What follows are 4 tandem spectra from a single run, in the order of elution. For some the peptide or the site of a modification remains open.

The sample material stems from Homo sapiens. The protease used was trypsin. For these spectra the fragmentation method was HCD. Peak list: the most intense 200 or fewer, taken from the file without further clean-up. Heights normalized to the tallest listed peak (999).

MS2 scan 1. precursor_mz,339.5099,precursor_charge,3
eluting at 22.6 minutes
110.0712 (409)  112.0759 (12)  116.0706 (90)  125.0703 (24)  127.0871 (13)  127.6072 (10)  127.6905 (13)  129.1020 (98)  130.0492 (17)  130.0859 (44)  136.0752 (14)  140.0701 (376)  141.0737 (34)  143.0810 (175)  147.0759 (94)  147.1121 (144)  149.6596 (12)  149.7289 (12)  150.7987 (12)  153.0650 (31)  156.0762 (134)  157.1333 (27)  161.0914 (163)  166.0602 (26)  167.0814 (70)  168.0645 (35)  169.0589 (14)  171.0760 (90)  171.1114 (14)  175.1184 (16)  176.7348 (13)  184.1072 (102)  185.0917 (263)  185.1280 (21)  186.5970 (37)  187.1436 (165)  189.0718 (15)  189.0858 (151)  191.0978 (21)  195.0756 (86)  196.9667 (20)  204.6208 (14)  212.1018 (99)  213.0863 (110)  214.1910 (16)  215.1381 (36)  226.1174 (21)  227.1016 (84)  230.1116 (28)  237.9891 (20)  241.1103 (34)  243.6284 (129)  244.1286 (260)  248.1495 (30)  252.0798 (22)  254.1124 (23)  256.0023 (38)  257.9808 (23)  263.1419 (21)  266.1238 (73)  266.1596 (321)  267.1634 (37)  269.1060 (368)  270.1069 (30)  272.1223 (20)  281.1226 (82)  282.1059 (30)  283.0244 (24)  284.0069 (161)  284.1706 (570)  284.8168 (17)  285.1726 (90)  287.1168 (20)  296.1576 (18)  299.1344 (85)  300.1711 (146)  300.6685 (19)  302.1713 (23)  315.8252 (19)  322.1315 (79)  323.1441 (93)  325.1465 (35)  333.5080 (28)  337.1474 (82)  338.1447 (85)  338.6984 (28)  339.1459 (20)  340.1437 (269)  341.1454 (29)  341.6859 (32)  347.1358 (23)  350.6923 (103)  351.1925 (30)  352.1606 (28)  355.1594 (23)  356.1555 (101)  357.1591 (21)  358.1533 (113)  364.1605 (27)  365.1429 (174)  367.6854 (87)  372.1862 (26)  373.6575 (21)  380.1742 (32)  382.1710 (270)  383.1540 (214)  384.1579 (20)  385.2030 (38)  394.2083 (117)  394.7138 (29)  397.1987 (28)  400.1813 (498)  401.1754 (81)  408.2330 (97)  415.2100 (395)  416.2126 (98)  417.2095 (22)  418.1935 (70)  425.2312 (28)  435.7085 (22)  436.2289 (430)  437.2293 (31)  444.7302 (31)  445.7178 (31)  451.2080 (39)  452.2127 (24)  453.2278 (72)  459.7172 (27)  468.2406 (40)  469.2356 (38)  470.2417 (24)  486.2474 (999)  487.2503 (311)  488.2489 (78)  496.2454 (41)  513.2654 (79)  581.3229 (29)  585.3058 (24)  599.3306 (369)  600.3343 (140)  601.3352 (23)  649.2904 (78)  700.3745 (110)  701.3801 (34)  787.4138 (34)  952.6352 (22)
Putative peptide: QTSTLAMHK, 99%
Theoretical neutral mass: 1015.5121 Da | Mass error: -4.1 ppm | Matched intensity: 57% | Residues the ladder does not order: none
Assignments: {"147.1121": "y1+", "284.1706": "y2+", "415.2100": "y3+", "486.2474": "y4+", "243.6284": "y4++", "599.3306": "y5+", "300.1711": "y5++", "700.3745": "y6+", "350.6923": "y6++", "787.4138": "y7+", "394.2083": "y7++", "263.1419": "y7+++", "444.7302": "y8++", "230.1116": "b2+", "418.1935": "b4+", "435.7085": "b8++", "129.1020": "y1-H2O+", "130.0859": "y1-NH3+", "266.1596": "y2-H2O+", "397.1987": "y3-H2O+", "341.6859": "y6-H2O++", "385.2030": "y7-H2O++", "212.1018": "b2-H2O+", "213.0863": "b2-NH3+", "299.1344": "b3-H2O+", "400.1813": "b4-H2O+", "513.2654": "b5-H2O+", "333.5080": "precursor-H2O+++", "157.1333": "int(LA-CO)", "161.0914": "int(TS-CO)", "171.0760": "int(TS-H2O)", "185.1280": "int(LA)", "187.1436": "int(TL-CO)", "189.0858": "int(TS)", "215.1381": "int(TL)", "241.1103": "int(MH-CO)", "269.1060": "int(MH)", "302.1713": "int(STL)", "340.1437": "int(AMH)", "453.2278": "int(LAMH)", "110.0712": "H immonium", "267.1634": "y2-H2O+ iso1", "270.1069": "int(MH) iso1", "285.1726": "y2+ iso1", "341.1454": "int(AMH) iso1", "351.1925": "y6++ iso1", "394.7138": "y7++ iso1", "416.2126": "y3+ iso1", "487.2503": "y4+ iso1", "488.2489": "y4+ iso2", "600.3343": "y5+ iso1", "601.3352": "y5+ iso2", "701.3801": "y6+ iso1"}

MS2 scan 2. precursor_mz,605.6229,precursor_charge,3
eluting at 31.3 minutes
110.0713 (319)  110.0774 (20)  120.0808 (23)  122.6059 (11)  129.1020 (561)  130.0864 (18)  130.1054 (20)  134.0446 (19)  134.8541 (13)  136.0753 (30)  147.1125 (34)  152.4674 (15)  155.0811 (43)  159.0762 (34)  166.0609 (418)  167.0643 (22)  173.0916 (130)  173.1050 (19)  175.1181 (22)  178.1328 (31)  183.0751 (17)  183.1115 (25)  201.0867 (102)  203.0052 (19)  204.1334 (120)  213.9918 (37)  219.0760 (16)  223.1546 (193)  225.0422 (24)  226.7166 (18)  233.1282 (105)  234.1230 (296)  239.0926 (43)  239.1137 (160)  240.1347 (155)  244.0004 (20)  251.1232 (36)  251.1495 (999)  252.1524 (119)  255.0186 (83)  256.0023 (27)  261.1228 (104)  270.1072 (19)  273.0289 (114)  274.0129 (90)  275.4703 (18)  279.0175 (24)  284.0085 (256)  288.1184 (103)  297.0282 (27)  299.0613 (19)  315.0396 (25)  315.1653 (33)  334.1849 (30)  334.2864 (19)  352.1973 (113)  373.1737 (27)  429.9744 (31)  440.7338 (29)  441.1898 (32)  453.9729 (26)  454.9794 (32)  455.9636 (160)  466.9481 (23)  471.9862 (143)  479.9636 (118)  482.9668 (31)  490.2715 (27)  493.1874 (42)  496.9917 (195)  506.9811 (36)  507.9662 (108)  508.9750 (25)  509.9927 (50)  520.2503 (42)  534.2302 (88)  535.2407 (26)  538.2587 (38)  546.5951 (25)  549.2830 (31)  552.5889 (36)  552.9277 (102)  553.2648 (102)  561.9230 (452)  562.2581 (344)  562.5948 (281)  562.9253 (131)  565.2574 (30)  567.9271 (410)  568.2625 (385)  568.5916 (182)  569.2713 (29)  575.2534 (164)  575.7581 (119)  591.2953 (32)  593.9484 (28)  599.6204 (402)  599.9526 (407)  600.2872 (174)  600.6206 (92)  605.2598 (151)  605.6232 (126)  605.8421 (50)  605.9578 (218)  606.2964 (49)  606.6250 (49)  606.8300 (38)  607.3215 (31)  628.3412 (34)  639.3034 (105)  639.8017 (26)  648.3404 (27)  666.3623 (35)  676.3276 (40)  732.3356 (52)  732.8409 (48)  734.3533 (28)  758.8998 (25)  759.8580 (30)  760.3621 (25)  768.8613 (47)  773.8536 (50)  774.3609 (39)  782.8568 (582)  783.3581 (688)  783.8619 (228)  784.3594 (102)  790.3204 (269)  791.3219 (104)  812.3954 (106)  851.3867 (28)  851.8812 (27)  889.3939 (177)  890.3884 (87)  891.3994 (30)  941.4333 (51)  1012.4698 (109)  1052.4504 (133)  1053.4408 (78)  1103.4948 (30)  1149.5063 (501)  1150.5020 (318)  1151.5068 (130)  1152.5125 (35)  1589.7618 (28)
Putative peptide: IHTGEKHFVC(cam)NQC(cam)GK, 90%
Theoretical neutral mass: 1813.8352 Da | Mass error: +6.4 ppm | Matched intensity: 54% | Residues the ladder does not order: G4-E5, H7-C13
Assignments: {"147.1125": "y1+", "204.1334": "y2+", "1149.5063": "y9+", "575.2534": "y9++", "639.3034": "y10++", "732.3356": "y12++", "782.8568": "y13++", "851.3867": "y14++", "567.9271": "y14+++", "251.1495": "b2+", "352.1973": "b3+", "538.2587": "b5+", "666.3623": "b6+", "129.1020": "y1-H2O+", "130.0864": "y1-NH3+", "773.8536": "y13-H2O++", "334.1849": "b3-H2O+", "520.2503": "b5-H2O+", "648.3404": "b6-H2O+", "223.1546": "a2+", "599.6204": "precursor-H2O+++", "605.6232": "precursor+++", "270.1072": "int(TGE-H2O)", "288.1184": "int(TGE)", "315.1653": "int(GEK)", "110.0713": "H immonium", "120.0808": "F immonium", "130.1054": "y1-H2O+ iso1", "252.1524": "b2+ iso1", "568.2625": "y14+++ iso1", "568.5916": "y14+++ iso2", "575.7581": "y9++ iso1", "599.9526": "precursor-H2O+++ iso1", "600.2872": "precursor-H2O+++ iso2", "600.6206": "precursor-H2O+++ iso3", "605.9578": "precursor+++ iso1", "606.2964": "precursor+++ iso2", "639.8017": "y10++ iso1", "732.8409": "y12++ iso1", "774.3609": "y13-H2O++ iso1", "783.3581": "y13++ iso1", "783.8619": "y13++ iso2", "784.3594": "y13++ iso3", "851.8812": "y14++ iso1", "1150.5020": "y9+ iso1", "1151.5068": "y9+ iso2", "1152.5125": "y9+ iso3"}

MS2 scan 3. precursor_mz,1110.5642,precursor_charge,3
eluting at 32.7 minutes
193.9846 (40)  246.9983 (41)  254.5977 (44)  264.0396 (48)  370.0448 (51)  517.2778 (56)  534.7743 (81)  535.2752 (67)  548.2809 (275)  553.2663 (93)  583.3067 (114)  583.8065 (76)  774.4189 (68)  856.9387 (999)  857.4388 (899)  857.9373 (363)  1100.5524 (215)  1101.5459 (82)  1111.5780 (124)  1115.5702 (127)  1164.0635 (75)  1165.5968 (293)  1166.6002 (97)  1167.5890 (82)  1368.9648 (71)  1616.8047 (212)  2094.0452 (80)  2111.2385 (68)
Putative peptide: APQQQPPPQQPPPPQPPPQQPPPPPSYSPAR isolated at M+1, 55%
Assignments: {"534.7743": "y10++", "1165.5968": "y11+", "583.3067": "y11++", "856.9387": "y16++", "553.2663": "b5+", "1100.5524": "b10+", "1616.8047": "b15+", "517.2778": "int(PPPPQ)", "548.2809": "int(PPPQQ)", "535.2752": "y10++ iso1", "583.8065": "y11++ iso1", "857.4388": "y16++ iso1", "857.9373": "y16++ iso2", "1166.6002": "y11+ iso1"}

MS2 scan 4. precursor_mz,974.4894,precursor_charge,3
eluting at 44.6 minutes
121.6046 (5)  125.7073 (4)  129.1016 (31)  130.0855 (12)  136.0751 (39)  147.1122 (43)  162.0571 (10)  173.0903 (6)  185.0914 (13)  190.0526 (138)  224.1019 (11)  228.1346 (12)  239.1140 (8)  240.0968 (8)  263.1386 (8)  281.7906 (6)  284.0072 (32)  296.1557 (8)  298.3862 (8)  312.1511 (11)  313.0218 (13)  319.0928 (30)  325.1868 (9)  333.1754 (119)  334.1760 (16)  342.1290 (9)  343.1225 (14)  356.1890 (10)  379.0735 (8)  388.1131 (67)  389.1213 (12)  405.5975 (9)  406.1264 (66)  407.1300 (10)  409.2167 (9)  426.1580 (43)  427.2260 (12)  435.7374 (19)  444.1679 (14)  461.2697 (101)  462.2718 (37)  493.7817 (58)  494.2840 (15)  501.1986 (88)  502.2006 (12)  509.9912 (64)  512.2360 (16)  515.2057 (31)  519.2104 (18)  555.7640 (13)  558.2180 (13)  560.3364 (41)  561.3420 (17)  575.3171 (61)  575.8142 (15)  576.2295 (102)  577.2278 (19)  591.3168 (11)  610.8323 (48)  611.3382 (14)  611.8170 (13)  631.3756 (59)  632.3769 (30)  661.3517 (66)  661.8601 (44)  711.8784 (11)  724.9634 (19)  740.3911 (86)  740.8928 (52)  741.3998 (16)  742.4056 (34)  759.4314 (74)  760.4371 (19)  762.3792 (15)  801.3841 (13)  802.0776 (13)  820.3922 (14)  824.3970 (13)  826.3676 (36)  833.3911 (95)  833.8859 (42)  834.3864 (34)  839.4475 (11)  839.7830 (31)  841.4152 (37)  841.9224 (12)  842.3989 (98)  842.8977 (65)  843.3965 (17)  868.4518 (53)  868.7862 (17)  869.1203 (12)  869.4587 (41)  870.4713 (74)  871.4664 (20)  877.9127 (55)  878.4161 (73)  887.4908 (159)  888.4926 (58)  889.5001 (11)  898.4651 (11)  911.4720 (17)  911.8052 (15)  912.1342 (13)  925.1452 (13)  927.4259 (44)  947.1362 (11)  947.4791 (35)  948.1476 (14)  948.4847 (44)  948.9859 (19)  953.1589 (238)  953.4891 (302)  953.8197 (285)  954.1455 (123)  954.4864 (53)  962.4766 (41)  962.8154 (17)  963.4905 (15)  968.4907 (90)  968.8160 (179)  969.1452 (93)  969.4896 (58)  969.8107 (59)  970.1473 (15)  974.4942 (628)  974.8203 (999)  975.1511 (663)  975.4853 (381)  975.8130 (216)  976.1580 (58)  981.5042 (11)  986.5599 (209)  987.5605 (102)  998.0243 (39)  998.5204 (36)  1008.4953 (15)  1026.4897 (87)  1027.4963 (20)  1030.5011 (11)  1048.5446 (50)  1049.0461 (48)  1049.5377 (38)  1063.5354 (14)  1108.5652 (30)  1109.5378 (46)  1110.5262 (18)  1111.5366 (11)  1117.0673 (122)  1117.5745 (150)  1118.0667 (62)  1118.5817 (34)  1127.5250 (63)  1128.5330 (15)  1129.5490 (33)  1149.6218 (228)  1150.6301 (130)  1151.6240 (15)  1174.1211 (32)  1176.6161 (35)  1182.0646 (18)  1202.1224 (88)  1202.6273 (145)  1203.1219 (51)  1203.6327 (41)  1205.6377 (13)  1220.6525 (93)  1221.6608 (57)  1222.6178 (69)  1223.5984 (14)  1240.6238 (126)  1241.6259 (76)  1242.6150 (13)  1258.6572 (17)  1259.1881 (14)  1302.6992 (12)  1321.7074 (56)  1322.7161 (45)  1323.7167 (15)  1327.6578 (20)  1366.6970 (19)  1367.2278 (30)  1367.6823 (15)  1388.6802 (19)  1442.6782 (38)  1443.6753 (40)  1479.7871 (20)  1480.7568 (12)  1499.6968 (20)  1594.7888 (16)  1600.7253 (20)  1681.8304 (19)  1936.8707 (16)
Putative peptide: (ac)-M(ox)ESLGLHTVTLSDGTTAYVQQAVKGEK, 99%
Theoretical neutral mass: 2920.4488 Da | Mass error: -0.8 ppm | Matched intensity: 59% | Residues the ladder does not order: G25-E26
Assignments: {"147.1122": "y1+", "333.1754": "y3+", "461.2697": "y4+", "560.3364": "y5+", "631.3756": "y6+", "759.4314": "y7+", "887.4908": "y8+", "986.5599": "y9+", "493.7817": "y9++", "1149.6218": "y10+", "575.3171": "y10++", "1220.6525": "y11+", "610.8323": "y11++", "1321.7074": "y12+", "661.3517": "y12++", "711.8784": "y13++", "1479.7871": "y14+", "740.3911": "y14++", "1594.7888": "y15+", "1681.8304": "y16+", "841.4152": "y16++", "948.4847": "y18++", "998.0243": "y19++", "1048.5446": "y20++", "1117.0673": "y21++", "1202.1224": "y23++", "1258.6572": "y24++", "839.4475": "y24+++", "868.4518": "y25+++", "1366.6970": "y26++", "911.4720": "y26+++", "190.0526": "b1+", "319.0928": "b2+", "406.1264": "b3+", "519.2104": "b4+", "576.2295": "b5+", "826.3676": "b7+", "927.4259": "b8+", "1026.4897": "b9+", "1127.5250": "b10+", "1240.6238": "b11+", "1327.6578": "b12+", "1442.6782": "b13+", "1499.6968": "b14+", "1600.7253": "b15+", "129.1016": "y1-H2O+", "130.0855": "y1-NH3+", "742.4056": "y7-NH3+", "870.4713": "y8-NH3+", "435.7374": "y8-NH3++", "1108.5652": "y21-NH3++", "342.1290": "b3-CH4SO+", "388.1131": "b3-H2O+", "501.1986": "b4-H2O+", "512.2360": "b5-CH4SO+", "558.2180": "b5-H2O+", "762.3792": "b7-CH4SO+", "1063.5354": "b10-CH4SO+", "1109.5378": "b10-H2O+", "1176.6161": "b11-CH4SO+", "1222.6178": "b11-H2O+", "842.3989": "b16-H2O++", "877.9127": "b17-H2O++", "162.0571": "a1+", "953.1589": "precursor-CH4SO+++", "968.4907": "precursor-H2O+++", "968.8160": "precursor-NH3+++", "173.0903": "int(TA)", "228.1346": "int(VQ)", "239.1140": "int(HT)", "263.1386": "int(YV)", "334.1760": "int(AYV)", "356.1890": "int(VQQ)", "409.2167": "int(GLHT)", "427.2260": "int(VQQA)", "136.0751": "Y immonium", "407.1300": "b3+ iso1", "462.2718": "y4+ iso1", "494.2840": "y9++ iso1", "502.2006": "b4-H2O+ iso1", "561.3420": "y5+ iso1", "575.8142": "y10++ iso1", "577.2278": "b5+ iso1", "611.3382": "y11++ iso1", "632.3769": "y6+ iso1", "740.8928": "y14++ iso1", "741.3998": "y14++ iso2", "760.4371": "y7+ iso1", "839.7830": "y24+++ iso1", "841.9224": "y16++ iso1", "842.8977": "b16-H2O++ iso1", "843.3965": "b16-H2O++ iso2", "868.7862": "y25+++ iso1", "869.1203": "y25+++ iso2", "878.4161": "b17-H2O++ iso1", "888.4926": "y8+ iso1", "889.5001": "y8+ iso2", "911.8052": "y26+++ iso1", "912.1342": "y26+++ iso2", "948.9859": "y18++ iso1", "953.4891": "precursor-CH4SO+++ iso1", "953.8197": "precursor-CH4SO+++ iso2", "969.1452": "precursor-NH3+++ iso1", "987.5605": "y9+ iso1", "998.5204": "y19++ iso1", "1027.4963": "b9+ iso1", "1049.0461": "y20++ iso1", "1117.5745": "y21++ iso1", "1118.0667": "y21++ iso2", "1128.5330": "b10+ iso1", "1150.6301": "y10+ iso1", "1151.6240": "y10+ iso2", "1202.6273": "y23++ iso1", "1203.1219": "y23++ iso2", "1203.6327": "y23++ iso3", "1221.6608": "y11+ iso1", "1241.6259": "b11+ iso1", "1322.7161": "y12+ iso1", "1323.7167": "y12+ iso2", "1443.6753": "b13+ iso1"}